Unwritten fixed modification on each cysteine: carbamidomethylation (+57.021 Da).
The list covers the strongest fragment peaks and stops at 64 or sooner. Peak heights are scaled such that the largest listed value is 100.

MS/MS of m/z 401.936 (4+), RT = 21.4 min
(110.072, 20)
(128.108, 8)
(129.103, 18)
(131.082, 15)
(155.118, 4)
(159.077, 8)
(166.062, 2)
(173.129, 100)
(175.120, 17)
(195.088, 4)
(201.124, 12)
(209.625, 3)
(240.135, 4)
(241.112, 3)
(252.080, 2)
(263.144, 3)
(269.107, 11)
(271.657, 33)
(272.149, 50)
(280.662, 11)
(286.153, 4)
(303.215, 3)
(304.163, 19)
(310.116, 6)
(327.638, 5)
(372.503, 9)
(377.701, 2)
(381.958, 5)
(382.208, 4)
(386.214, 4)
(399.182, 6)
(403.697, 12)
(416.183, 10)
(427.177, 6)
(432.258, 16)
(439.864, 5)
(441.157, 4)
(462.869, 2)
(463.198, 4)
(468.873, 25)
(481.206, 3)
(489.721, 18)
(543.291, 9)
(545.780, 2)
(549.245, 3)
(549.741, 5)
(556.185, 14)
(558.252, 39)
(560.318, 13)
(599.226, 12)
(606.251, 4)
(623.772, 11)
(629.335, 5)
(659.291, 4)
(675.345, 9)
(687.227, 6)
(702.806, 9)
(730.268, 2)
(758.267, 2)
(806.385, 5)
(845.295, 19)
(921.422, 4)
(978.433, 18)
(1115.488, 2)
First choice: TVSAMHGDMDQKER [0.99]
Formula: C63H105N21O24S2
Monoisotopic mass: 1603.7083 Da
Share of listed intensity explained: 79%
Protein's organism: Homo sapiens
Observed mass: 1603.715 Da
Stretches of unproven order: T1-V2
Annotated peaks: 175.120 y1, 304.163 y2, 432.258 y3, 560.318 y4, 280.662 y4++, 675.345 y5, 806.385 y6, 403.697 y6++, 921.422 y7, 978.433 y8, 489.721 y8++, 1115.488 y9, 558.252 y9++, 372.503 y9+++, 623.772 y10++, 416.183 y10+++, 659.291 y11++, 439.864 y11+++, 702.806 y12++, 468.873 y12+++, 201.124 b2, 286.153 y2-H2O, 543.291 y4-NH3, 271.657 y4-H2O++, 272.149 y4-NH3++, 481.206 y8-NH3++, 549.245 y9-H2O++, 549.741 y9-NH3++, 173.129 a2, 131.082 int(SA-CO), 159.077 int(SA), 195.088 int(HG), 241.112 int(MH-CO), 269.107 int(MH), 310.116 int(HGD), 427.177 int(SAMH), 441.157 int(MHGD), 110.072 H immonium

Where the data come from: organism=Homo sapiens. Fragmentation type: HCD.